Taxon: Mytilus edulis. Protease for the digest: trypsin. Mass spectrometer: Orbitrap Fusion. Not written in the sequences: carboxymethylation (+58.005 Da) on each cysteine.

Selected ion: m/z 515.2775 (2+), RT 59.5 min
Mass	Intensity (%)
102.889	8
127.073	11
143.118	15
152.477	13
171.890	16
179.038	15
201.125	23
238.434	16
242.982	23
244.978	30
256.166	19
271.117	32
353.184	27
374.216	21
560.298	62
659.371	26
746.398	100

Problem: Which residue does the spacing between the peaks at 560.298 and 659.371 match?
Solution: Delta = 99.073; match: valine (V) (residue mass 99.068).

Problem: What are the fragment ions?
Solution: 374.216 -> y3 +AQR, 560.298 -> y4 +W, 659.371 -> y5 +V, 746.398 -> y6 +S, 353.184 -> b4-H2O, 256.166 -> a3, 201.125 -> LS internal

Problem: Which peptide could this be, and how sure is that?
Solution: (+42.01)-AGLSVWAQR
P(correct): 0.99

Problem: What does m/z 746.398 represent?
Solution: Peak m/z 746.398 -> y6: the last 6 residues (SVWAQR), charge 1+.

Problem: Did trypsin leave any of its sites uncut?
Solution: There are none.

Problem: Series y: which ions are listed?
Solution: y3, y4, y5 and y6.

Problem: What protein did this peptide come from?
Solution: Sulfhydryl light chain (MEDL_67701, A0A8S3VJB0), residues 2 to 10.